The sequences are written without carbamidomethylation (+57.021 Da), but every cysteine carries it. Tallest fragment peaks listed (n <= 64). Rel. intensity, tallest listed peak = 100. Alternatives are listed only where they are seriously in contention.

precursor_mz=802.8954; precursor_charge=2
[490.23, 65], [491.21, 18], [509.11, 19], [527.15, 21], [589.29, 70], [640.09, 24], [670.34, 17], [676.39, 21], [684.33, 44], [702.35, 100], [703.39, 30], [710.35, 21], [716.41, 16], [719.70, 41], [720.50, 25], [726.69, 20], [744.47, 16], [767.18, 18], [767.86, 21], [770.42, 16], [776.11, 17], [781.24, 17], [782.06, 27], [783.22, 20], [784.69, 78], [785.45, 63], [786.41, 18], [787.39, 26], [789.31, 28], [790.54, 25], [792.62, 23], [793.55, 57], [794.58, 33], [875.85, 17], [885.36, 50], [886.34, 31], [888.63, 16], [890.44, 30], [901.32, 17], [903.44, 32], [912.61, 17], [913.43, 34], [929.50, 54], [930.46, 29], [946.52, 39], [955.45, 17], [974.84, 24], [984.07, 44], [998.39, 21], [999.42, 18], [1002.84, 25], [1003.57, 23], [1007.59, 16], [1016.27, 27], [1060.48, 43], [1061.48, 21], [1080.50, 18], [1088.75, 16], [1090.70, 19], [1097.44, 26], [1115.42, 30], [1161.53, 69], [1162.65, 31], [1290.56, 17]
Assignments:
  490.23 y_4
  589.29 y_5 +V
  702.35 y_6 +L
  929.50 y_8 +QV
  1060.48 y_9 +M
  1161.53 y_10 +T
  1290.56 y_11 +E
  903.44 b_8
  1115.42 b_10 +LV
  527.15 b_5-H2O
  885.36 b_8-H2O
  998.39 b_9-H2O
  1097.44 b_10-H2O
  793.55 p-H2O++
  491.21 y_4 isotope
  703.39 y_6 isotope
  886.34 b_8-H2O isotope
  930.46 y_8 isotope
  1061.48 y_9 isotope
  1162.65 y_10 isotope
Top candidate: ENAETMQVLVDDLK - high, 99%
Calculated mass: 1603.7763 Da; Bond coverage: 7 of 13; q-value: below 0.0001; Observed mass: 1603.776 Da; Stretches of unproven order: E1-A3, Q7-V8, D11-K14

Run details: Biological source: Magallana gigas. Sample conditions: material: gill mitochondria; extract: phosphoprotein-enriched mitochondrial proteins. Cleavage enzyme: trypsin. Expect fragment mass errors of up to 0.5 m/z.